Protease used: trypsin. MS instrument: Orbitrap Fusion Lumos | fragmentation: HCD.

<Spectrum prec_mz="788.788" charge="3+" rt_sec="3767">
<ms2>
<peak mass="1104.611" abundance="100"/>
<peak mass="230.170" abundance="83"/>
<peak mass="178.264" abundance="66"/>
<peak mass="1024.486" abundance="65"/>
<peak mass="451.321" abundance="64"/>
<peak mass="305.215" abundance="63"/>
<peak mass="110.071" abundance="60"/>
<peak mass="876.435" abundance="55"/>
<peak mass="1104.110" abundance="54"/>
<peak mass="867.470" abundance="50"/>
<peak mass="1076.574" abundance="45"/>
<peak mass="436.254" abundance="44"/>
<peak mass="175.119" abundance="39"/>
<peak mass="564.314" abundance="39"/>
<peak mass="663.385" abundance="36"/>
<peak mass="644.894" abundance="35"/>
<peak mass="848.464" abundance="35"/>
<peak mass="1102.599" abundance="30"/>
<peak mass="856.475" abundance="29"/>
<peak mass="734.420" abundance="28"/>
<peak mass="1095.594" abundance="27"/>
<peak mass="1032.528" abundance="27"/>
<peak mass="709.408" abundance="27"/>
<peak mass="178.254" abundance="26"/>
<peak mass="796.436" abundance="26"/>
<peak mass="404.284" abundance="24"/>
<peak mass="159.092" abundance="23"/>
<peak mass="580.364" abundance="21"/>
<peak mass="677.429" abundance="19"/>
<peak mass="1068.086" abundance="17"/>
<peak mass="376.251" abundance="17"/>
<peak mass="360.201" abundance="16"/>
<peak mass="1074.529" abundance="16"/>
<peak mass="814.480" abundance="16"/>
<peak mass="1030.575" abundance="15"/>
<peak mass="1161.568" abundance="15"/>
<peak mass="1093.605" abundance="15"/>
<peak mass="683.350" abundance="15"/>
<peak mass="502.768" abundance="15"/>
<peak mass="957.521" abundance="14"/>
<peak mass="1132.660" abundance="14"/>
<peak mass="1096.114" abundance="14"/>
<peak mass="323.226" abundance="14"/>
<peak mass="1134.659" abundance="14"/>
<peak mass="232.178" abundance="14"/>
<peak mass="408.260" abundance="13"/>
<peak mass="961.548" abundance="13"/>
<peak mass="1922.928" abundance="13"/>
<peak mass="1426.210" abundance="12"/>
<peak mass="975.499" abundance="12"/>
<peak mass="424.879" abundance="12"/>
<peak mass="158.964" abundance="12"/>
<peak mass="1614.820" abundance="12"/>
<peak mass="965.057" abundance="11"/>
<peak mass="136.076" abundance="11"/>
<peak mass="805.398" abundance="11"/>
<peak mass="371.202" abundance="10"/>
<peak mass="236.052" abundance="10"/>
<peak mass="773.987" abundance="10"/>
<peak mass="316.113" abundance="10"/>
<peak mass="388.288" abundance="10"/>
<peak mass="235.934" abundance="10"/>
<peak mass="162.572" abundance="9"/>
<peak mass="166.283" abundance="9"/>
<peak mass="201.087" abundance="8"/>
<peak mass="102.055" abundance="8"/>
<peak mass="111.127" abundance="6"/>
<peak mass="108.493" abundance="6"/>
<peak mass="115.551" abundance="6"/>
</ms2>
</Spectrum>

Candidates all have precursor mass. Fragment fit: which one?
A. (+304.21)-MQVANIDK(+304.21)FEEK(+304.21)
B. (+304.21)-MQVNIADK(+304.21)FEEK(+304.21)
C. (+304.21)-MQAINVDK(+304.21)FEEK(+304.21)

Option: A; peptide: (+304.21)-MQVANIDK(+304.21)FEEK(+304.21).

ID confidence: 99%
Assignments: 451.321 y1 | 580.364 y2 | 709.408 y3 | 856.475 y4 | 644.894 y5^2 | 965.057 y11^2 | 436.254 b1 | 564.314 b2 | 663.385 b3 | 734.420 b4 | 848.464 b5 | 961.548 b6 | 1076.574 b7 | 957.521 b11^2 | 408.260 a1 | 102.055 imm E | 305.215 cleaved tag